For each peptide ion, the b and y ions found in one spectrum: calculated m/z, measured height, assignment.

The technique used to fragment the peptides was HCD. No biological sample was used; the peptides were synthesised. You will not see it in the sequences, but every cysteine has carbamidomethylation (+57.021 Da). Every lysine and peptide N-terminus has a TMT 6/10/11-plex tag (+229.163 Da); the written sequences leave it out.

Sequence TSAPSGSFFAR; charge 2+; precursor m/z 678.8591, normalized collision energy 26
[1182.5992,39] b10
[1111.5621,25] b9
[1026.5004,71] y10
[964.4937,44] b8
[939.4683,29] y9
[868.4312,100] y8
[817.4253,26] b7
[771.3784,5] y7
[730.3933,6] b6
[684.3464,6] y6
[673.3718,7] b5
[627.3250,3] y5
[540.2929,3] y4
[489.2870,82] b3
[434.7192,2] y8^2
[418.2499,33] b2
[393.2245,2] y3
[331.2179,49] b1
[246.1561,3] y2
[175.1190,56] y1

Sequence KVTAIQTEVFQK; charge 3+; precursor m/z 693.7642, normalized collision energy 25
[1428.8827,3] b9
[1329.8142,4] b8
[1292.7412,2] y9
[1221.7041,4] y8
[1200.7716,3] b7
[1108.6200,13] y7
[1099.7240,6] b6
[980.5614,24] y6
[971.6653,11] b5
[879.5137,15] y5
[852.5084,23] b11^2
[788.4792,41] b10^2
[750.4711,34] y4
[714.9449,100] b9^2
[665.4108,90] b8^2
[651.4027,75] y3
[600.8895,31] b7^2
[554.8137,2] y7^2
[550.3656,61] b6^2
[504.3343,39] y2
[490.7843,5] y6^2
[486.3363,32] b5^2
[429.7943,13] b4^2
[394.2757,5] b3^2
[376.2757,26] y1
[343.7519,3] b2^2
[326.2050,6] y3^2
[294.2177,2] b1^2

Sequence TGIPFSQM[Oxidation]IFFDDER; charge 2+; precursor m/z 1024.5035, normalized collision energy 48
[960.5352,2] b7
[941.4363,1] y7
[832.4766,2] b6
[828.3522,2] y6
[745.4446,5] b5
[681.2839,1] y5
[598.3762,1] b4
[534.2155,2] y4
[501.3234,44] b3
[419.1885,20] y3
[388.2393,100] b2
[331.2179,39] b1
[304.1616,93] y2
[175.1190,47] y1

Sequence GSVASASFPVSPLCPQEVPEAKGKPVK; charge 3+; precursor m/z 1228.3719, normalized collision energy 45
[1641.0667,6] y9
[1343.9342,4] y6
[1219.6520,8] b11
[1132.6200,10] b10
[1033.5516,4] b9
[986.6763,14] y5
[936.4988,52] b8
[929.6548,6] y4
[821.0370,8] y9^2
[789.4304,100] b7
[707.9893,3] y7^2
[702.3984,61] b6
[631.3613,73] b5
[572.3969,36] y3
[544.3292,63] b4
[475.3441,3] y2
[473.2921,54] b3
[376.2757,22] y1
[374.2237,44] b2
[287.1917,13] b1

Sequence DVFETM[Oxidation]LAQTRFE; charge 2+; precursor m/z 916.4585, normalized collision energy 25
[1487.7198,13] y12
[1388.6515,12] y11
[1280.6394,11] b9
[1241.5830,16] y10
[1152.5808,14] b8
[1112.5405,30] y9
[1081.5437,17] b7
[1011.4928,9] y8
[968.4597,19] b6
[864.4574,12] y7
[842.9319,100] b12^2
[821.4243,14] b5
[769.3978,87] b11^2
[751.3734,33] y6
[720.3766,75] b4
[680.3362,25] y5
[591.3340,33] b3
[552.2776,19] y4
[451.2299,18] y3
[444.2656,71] b2
[345.1971,95] b1
[295.1288,11] y2

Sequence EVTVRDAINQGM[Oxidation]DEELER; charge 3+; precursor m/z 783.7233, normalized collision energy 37
[966.9622,6] b15^2
[837.9196,11] b13^2
[790.3577,17] y6
[706.8884,22] b11^2
[678.3777,17] b10^2
[675.3308,56] y5
[658.3973,17] b4
[614.3484,22] b9^2
[559.3289,22] b3
[557.3269,17] b8^2
[546.2882,22] y4
[500.7849,11] b7^2
[465.2663,50] b6^2
[458.2812,17] b2
[417.2456,39] y3
[407.7528,17] b5^2
[359.2128,28] b1
[304.1616,11] y2
[175.1190,100] y1

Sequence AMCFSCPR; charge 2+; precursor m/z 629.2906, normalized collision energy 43
[957.3740,20] y7
[826.3789,37] b5
[739.3469,37] b4
[666.3028,16] y5
[592.2784,100] b3
[519.2344,20] y4
[432.2478,69] b2
[301.2073,79] b1
[272.1717,57] y2
[175.1190,89] y1

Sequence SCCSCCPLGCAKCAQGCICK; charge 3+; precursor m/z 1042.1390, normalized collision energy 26
[1404.6074,21] y19^2
[1375.0707,39] b19^2
[1324.5920,23] y18^2
[1295.0553,51] b18^2
[1254.4937,34] b8
[1244.5768,26] y17^2
[1238.5133,31] b17^2
[1225.5688,37] y8
[1201.0607,31] y16^2
[1129.9872,100] b15^2
[1065.9579,53] b14^2
[1044.3568,42] b6
[1030.4393,44] b13^2
[994.5012,20] y6
[950.4241,80] b12^2
[935.9617,94] y12^2
[907.4509,27] y11^2
[884.3262,23] b5
[866.4426,60] y5
[827.4356,39] y10^2
[791.9171,17] y9^2
[536.3064,26] y2
[376.2757,22] y1

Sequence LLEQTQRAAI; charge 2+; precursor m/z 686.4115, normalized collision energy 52
[1029.5687,2] y9
[942.5458,2] b6
[916.4847,3] y8
[814.4872,3] b5
[787.4421,3] y7
[713.4395,17] b4
[659.3835,2] y6
[585.3809,55] b3
[558.3358,2] y5
[549.8271,1] b7^2
[456.3383,61] b2
[430.2773,7] y4
[343.2543,100] b1
[203.1390,6] y2
[132.1019,13] y1

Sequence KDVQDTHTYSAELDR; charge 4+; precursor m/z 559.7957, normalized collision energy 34
[1145.6566,1] b6
[1044.6090,3] b5
[954.4527,23] y8
[853.4050,27] y7
[702.4550,2] b2
[690.3417,32] y6
[688.0213,2] b14^3
[641.8615,4] b7^2
[603.3097,10] y5
[596.7833,1] y10^2
[573.3320,34] b6^2
[532.2725,6] y4
[522.8081,100] b5^2
[516.2804,2] b9^3
[465.2946,12] b4^2
[461.9259,7] b8^3
[428.2434,5] b7^3
[403.2299,9] y3
[401.2654,8] b3^2
[351.7312,30] b2^2
[294.2177,1] b1^2
[290.1459,2] y2
[175.1190,31] y1

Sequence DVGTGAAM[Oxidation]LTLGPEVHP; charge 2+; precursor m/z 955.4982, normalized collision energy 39
[1558.7985,2] b14
[1332.7031,6] b12
[1275.6816,5] b11
[1162.5975,12] b10
[1061.5498,11] b9
[948.4658,32] b8
[849.4465,3] y8
[801.4304,100] b7
[748.3988,4] y7
[730.3933,69] b6
[659.3562,30] b5
[635.3148,7] y6
[602.3347,23] b4
[578.2933,6] y5
[501.2870,16] b3
[481.2405,4] y4
[444.2656,32] b2
[352.1979,5] y3
[345.1971,59] b1
[253.1295,48] y2
[116.0706,8] y1

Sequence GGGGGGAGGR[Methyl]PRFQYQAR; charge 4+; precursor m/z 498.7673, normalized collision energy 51
[909.4715,6] b17^2
[812.4050,23] y6
[796.4136,10] y15^2
[757.3790,6] b9
[700.3575,6] b8
[665.3365,20] y5
[664.3627,11] b13^2
[643.3361,6] b7
[572.2990,64] b6
[550.2853,4] y16^3
[537.2780,27] y4
[533.2831,23] y8^2
[515.2775,63] b5
[458.2561,99] b4
[401.2346,98] b3
[394.2214,5] b12^3
[374.2146,15] y3
[344.2131,45] b2
[287.1917,19] b1
[246.1561,24] y2
[175.1190,100] y1